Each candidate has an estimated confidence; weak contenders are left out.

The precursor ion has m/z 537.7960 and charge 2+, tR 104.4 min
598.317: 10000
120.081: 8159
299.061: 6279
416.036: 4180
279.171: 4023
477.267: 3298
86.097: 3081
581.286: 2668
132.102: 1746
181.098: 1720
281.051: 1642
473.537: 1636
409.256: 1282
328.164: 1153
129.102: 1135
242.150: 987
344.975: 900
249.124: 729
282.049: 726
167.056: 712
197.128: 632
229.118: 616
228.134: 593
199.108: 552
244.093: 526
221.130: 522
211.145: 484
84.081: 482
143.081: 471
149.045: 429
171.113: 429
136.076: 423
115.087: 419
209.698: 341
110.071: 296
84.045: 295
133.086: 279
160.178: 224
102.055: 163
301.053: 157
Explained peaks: 132.102: y1 | 279.171: y2 | 477.267: y4 | 143.081: b2 | 242.150: b3 | 598.317: b6 | 581.286: b6-NH3 | 115.087: a2 | 171.113: int(AV) | 181.098: int(PT-H2O) | 199.108: int(PT) | 211.145: int(LP) | 221.130: int(TF-CO) | 228.134: int(NL) | 229.118: int(VE) | 244.093: int(EN) | 249.124: int(TF) | 84.045: imm. E-H2O | 86.097: imm. L/I | 102.055: imm. E | 120.081: imm. F
Suggested sequence: AAVENLPTFL
Confidence in the match: 95%
Modified residues: none
Formula: C50H79N11O15
Mass error: +1.6 ppm
Share of listed intensity explained: 64%
Bond coverage: 5 of 9
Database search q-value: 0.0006
Protein: Importin subunit beta-1 (Kpnb1, P70168)
Taxon: Mus musculus
Measured neutral mass: 1073.577 Da

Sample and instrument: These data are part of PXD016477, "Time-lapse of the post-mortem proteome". The sample material stems from Mus musculus. Sample details: strain: CBB6F1; material: mandible (dentary); genotype: wild type; treatment: post-mortem at 21 °C; time: 24 h post-mortem. Proteins were cut into peptides with trypsin. Acquisition instrument: Q Exactive.